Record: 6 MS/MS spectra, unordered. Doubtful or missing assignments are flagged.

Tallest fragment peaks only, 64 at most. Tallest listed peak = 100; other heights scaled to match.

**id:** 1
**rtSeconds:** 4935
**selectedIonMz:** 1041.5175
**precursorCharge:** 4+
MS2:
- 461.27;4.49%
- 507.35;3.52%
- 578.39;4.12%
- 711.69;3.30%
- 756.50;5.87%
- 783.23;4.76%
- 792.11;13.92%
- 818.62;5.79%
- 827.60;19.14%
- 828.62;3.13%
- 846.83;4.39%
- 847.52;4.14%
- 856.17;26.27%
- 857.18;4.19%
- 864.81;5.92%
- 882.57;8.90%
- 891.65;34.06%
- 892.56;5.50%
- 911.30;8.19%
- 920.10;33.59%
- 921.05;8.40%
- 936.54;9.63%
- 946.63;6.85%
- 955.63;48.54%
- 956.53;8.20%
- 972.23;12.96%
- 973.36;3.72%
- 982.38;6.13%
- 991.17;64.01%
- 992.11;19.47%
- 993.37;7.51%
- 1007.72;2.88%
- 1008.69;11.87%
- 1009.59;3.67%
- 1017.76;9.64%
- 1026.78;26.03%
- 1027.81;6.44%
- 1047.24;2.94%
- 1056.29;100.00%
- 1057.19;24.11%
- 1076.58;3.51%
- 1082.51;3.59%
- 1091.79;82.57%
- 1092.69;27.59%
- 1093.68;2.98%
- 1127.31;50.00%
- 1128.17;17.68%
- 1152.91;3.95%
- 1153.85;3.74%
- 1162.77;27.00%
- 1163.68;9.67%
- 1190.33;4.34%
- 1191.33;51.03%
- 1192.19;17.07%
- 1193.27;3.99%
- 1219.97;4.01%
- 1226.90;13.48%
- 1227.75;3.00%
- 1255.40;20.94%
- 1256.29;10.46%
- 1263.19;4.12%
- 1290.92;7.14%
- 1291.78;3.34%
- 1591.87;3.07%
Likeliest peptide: [TMT6plex]-SSGPPPPSGSSGSEAAAGAGAAAPASQHPATGTGAVQTEAMK[TMT6plex] isolated at M+1
Reliability: 90%
Interpreted peaks:
1056.29  y19^2
1091.79  y20^2
991.17  b22^2
1191.33  y23^2
1127.31  y21^2
955.63  b21^2
891.65  b19^2
920.10  b20^2
1162.77  y22^2
1026.78  b23^2
1255.40  y25^2
827.60  b17^2
792.11  b16^2
1226.90  y24^2
972.23  y17^2
1017.76  b23-H2O^2 or y7-H2O
936.54  y6 or b8
1290.92  y26^2
946.63  b21-H2O^2
461.27  b3
578.39  y3
507.35  y2
1007.72  y18^2

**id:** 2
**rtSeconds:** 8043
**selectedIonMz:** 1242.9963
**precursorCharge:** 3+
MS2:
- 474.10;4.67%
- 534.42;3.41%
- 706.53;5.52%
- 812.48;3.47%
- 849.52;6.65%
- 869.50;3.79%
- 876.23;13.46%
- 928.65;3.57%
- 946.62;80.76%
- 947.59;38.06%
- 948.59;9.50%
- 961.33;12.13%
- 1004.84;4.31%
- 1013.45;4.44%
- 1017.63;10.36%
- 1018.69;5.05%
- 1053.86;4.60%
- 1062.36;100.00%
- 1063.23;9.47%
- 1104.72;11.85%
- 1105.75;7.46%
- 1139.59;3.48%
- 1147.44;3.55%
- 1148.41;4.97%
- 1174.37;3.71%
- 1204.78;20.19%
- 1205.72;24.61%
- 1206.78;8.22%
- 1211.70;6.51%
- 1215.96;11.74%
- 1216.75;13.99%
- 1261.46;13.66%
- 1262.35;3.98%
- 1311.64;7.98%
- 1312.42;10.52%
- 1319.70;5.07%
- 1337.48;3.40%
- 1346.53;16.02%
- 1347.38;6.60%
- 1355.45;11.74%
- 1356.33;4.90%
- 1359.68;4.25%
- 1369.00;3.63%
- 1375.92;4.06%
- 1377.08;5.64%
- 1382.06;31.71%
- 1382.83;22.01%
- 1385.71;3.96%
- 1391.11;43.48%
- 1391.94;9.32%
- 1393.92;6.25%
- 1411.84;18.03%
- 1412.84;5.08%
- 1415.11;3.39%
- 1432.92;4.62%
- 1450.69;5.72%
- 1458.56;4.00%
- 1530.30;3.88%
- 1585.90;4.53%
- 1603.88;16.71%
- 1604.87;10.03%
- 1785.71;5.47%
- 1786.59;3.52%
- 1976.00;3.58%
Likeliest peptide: [TMT6plex]-FSGFGSGAGGK[TMT6plex]PLEGLSN[Deamidated]GNNITSAPPFASAK[TMT6plex] isolated at M+1
Reliability: 80%
Lower-ranked matches: [TMT6plex]-FSGFGSGAGGK[TMT6plex]PLEGLSNGN[Deamidated]NITSAPPFASAK[TMT6plex] isolated at M+1 - 10%
Interpreted peaks (first sequence):
1062.36  b18^2
946.62  y7
1391.11  b25^2
947.59  y7+i
1382.06  b25-H2O^2
1205.72  y10
1204.78  b21^2
1411.84  b11
1603.88  y14
1346.53  b24-H2O^2
1261.46  b22^2
876.23  b14^2
961.33  b16^2
1104.72  y9
1355.45  b24^2
1017.63  y8
1604.87  y14+i
1206.78  y10+i
1311.64  b23^2
1105.75  y9+i
849.52  y6
706.53  b11^2
1412.84  b11+i
1018.69  y8+i
1432.92  y12
1585.90  y14-H2O
1004.84  b17^2
869.50  b7
1976.00  y18
928.65  y7-H2O
812.48  b6
534.42  y3

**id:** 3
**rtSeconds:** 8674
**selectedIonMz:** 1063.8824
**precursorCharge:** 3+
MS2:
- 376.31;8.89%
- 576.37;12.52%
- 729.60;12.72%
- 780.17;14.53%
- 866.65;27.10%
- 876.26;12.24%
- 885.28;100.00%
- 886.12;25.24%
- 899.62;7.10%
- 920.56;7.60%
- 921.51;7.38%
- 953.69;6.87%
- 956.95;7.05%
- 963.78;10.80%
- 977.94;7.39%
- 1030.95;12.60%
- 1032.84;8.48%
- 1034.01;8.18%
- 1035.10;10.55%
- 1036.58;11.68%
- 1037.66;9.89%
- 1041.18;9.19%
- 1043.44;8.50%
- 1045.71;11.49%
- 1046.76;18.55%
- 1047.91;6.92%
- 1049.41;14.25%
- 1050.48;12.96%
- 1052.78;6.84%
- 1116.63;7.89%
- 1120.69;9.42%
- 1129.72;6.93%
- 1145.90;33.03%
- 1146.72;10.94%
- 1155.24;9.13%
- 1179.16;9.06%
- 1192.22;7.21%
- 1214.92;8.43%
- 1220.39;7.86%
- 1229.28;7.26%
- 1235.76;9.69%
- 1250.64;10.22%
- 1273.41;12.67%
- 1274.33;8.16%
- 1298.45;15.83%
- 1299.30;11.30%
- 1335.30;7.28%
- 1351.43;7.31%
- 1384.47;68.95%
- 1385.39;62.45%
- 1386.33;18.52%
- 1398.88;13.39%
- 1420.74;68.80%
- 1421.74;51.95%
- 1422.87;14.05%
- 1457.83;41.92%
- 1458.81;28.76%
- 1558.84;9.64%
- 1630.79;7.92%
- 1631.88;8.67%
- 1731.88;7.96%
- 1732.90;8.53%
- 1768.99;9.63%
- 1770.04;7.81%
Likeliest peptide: [TMT6plex]-DFSLDLEADGQPLTPDEYLTYSLK[TMT6plex] isolated at M+1
Reliability: 99%
Interpreted peaks:
885.28  y13^2
1420.74  b11
1421.74  b11+i
1457.83  y10
1458.81  y10+i
866.65  b14^2
780.17  y11^2
1049.41  b7
729.60  y10^2
576.37  y3
963.78  b16-H2O^2
1035.10  y16^2
1235.76  b9
1558.84  y11
1768.99  y13
1120.69  b8
376.31  y1
1631.88  b13+i
1732.90  b14+i
1731.88  b14
1630.79  b13
1116.63  y7
1770.04  y13+i
920.56  b6
977.94  y15^2
953.69  y6

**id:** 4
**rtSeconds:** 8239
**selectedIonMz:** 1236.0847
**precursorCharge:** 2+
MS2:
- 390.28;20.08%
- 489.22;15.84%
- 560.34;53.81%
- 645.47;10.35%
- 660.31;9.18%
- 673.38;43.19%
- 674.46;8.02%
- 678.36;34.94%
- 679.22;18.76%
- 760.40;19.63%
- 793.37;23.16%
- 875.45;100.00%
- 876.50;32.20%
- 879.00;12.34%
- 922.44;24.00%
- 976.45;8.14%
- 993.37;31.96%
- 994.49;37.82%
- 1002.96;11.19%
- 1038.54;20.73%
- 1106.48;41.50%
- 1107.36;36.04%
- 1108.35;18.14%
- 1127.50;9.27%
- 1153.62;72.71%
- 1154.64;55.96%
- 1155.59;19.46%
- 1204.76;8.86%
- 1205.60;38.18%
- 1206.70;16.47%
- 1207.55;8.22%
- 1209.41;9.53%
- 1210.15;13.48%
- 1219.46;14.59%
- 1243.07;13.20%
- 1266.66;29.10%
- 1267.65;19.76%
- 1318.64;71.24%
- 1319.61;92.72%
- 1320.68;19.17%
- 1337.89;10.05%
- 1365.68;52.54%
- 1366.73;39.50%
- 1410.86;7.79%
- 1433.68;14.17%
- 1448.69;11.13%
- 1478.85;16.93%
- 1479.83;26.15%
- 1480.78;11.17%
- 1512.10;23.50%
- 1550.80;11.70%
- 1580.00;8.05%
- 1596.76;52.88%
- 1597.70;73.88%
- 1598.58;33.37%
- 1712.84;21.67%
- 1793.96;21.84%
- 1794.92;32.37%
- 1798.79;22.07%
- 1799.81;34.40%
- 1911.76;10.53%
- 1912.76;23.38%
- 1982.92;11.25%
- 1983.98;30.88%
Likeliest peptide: [TMT6plex]-C[Carbamidomethyl]VALSDYDLVLAEDEEMNR
Reliability: 99%
Precursor mass error: -0.4 ppm
Interpreted peaks:
875.45  b6
1153.62  b8
1318.64  y11
1154.64  b8+i
560.34  b3
1596.76  y13
1365.68  b10
673.38  b4
1106.48  y9
1366.73  b10+i
1205.60  y10
1107.36  y9+i
678.36  y5
876.50  b6+i
993.37  y8
1266.66  b9
922.44  y7
793.37  y6
1798.79  y15
1793.96  b14
1038.54  b7
390.28  b1
1267.65  b9+i
760.40  b5
679.22  y5+i
1478.85  b11
1206.70  y10+i
489.22  b2
1433.68  y12
1982.92  y17
1911.76  y16
645.47  a4
660.31  y5-H2O or y11^2
976.45  y8-NH3
674.46  b4+i

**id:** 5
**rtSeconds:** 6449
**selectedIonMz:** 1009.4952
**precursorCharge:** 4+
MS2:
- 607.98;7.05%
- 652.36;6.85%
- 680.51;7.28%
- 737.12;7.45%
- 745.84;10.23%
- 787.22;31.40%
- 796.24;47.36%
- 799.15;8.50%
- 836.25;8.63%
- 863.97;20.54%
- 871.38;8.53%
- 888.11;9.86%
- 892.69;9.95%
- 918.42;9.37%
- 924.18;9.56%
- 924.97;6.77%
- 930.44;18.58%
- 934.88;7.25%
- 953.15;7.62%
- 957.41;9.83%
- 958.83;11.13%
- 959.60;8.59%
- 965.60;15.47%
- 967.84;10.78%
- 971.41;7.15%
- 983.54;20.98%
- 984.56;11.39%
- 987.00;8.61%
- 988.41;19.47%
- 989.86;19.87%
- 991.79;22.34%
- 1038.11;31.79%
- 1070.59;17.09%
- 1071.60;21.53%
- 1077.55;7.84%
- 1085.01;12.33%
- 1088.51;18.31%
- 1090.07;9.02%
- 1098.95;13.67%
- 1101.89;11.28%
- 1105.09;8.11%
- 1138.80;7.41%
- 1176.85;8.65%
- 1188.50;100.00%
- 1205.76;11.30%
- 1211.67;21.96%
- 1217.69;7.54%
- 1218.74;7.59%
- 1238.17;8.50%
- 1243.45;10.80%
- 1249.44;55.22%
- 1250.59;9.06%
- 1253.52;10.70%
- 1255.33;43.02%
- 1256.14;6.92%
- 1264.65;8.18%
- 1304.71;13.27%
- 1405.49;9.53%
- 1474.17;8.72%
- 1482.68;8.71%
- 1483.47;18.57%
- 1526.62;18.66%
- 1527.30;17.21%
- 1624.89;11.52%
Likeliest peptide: [TMT6plex]-SWEGLSSHTSSTTPSGGNATTQTTSLSASPVSNLSNPR isolated at M+1
Reliability: 65%
Lower-ranked matches: [TMT6plex]-SWEGLSSHTSSTTPSGGN[Deamidated]ATTQTTSLSASPVSNLSNPR - 20%
Interpreted peaks (first sequence):
796.24  b13^2
787.22  y7
1211.67  y12-NH3
983.54  y9
1526.62  b29^2
930.44  y18^2
1088.51  b20^2
1070.59  y10
965.60  y9-H2O
984.56  y9+i
1253.52  b23^2
888.11  b15^2
1482.68  b28^2
871.38  b6-H2O
1138.80  b21^2
607.98  b9^2

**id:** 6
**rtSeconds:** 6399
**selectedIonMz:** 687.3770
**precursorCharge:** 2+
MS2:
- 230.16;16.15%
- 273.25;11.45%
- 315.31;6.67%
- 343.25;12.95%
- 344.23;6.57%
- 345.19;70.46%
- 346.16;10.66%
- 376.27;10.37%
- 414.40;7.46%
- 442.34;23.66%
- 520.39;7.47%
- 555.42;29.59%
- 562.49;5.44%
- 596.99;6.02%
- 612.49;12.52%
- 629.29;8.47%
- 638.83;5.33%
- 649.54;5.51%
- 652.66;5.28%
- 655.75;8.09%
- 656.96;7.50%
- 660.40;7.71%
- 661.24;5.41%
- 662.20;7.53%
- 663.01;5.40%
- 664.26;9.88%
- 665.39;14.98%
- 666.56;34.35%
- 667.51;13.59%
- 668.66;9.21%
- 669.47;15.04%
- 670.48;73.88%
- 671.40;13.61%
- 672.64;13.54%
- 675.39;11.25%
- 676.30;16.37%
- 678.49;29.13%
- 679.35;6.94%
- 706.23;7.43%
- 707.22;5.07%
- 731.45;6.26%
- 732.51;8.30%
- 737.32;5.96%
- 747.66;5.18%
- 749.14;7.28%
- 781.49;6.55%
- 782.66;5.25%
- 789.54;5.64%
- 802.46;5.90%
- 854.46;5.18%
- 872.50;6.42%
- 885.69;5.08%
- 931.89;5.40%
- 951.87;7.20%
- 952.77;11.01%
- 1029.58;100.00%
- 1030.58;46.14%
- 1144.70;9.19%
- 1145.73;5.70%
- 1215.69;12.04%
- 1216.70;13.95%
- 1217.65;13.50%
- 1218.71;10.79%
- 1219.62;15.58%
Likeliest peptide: [TMT6plex]-N[Deamidated]TFNFGSK[TMT6plex]
Reliability: 90%
Lower-ranked matches: [TMT6plex]-NTFN[Deamidated]FGSK[TMT6plex] - 10%
Precursor mass error: +0.1 ppm
Interpreted peaks (first sequence):
1029.58  y7
345.19  b1
1030.58  y7+i
678.49  prec-H2O^2
376.27  y1
520.39  y3
781.49  y5
649.54  y4-H2O
854.46  b5

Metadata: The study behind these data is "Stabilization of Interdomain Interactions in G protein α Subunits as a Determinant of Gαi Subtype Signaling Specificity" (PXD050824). Organism(s): Homo sapiens. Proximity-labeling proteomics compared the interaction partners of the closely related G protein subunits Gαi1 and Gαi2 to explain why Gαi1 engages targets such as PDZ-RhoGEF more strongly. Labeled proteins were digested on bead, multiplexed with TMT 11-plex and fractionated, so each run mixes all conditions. On-bead tryptic digestion of proximity-labeled proteins, TMT 11-plex labeling, high-pH reversed-phase fractionation into eight fractions; nanoLC C18 50 cm, Orbitrap Fusion with multinotch SPS-MS3 quantitation. Proteolytic enzyme: trypsin. Measured on Orbitrap Fusion (CID). Expect fragment mass errors of up to 0.5 m/z.